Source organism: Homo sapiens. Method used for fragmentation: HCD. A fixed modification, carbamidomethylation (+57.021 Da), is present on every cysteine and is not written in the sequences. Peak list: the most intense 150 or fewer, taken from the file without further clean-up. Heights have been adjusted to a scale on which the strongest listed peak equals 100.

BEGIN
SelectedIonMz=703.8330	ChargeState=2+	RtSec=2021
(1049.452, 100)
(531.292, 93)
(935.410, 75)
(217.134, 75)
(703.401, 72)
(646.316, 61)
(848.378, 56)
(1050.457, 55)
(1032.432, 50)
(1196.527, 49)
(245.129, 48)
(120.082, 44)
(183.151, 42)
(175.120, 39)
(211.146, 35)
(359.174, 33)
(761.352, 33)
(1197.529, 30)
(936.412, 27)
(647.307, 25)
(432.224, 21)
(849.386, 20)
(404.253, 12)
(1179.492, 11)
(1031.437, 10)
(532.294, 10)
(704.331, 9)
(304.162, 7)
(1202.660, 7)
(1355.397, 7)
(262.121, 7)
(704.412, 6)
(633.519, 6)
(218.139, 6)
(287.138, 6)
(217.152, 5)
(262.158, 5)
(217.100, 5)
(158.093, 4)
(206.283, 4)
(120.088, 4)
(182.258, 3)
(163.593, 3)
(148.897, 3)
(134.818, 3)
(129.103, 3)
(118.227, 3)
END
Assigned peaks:
1049.452	y9
531.292	y4
935.410	y8
217.134	int PF-28
646.316	b6
848.378	y7
1050.457	y9+i
1032.432	y9-17
1196.527	y10
245.129	int PF
120.082	immonium F
183.151	a2
175.120	y1
211.146	b2
359.174	int PFN
761.352	b7
1197.529	y10+i
936.412	y8+i
432.224	y3
849.386	y7+i
1179.492	y10-17
1031.437	y9-18
532.294	y4+i
304.162	y2
262.121	int FN
218.139	int PF-28+i
287.138	y2-17
158.093	y1-17
Sequences that fit:
1) LPFNSSDDVQER - 99%
PTMs: none; Share of listed intensity explained: 85%; Bonds covered: 10 of 11; Species: Homo sapiens; Order not shown by the fragments: L1-P2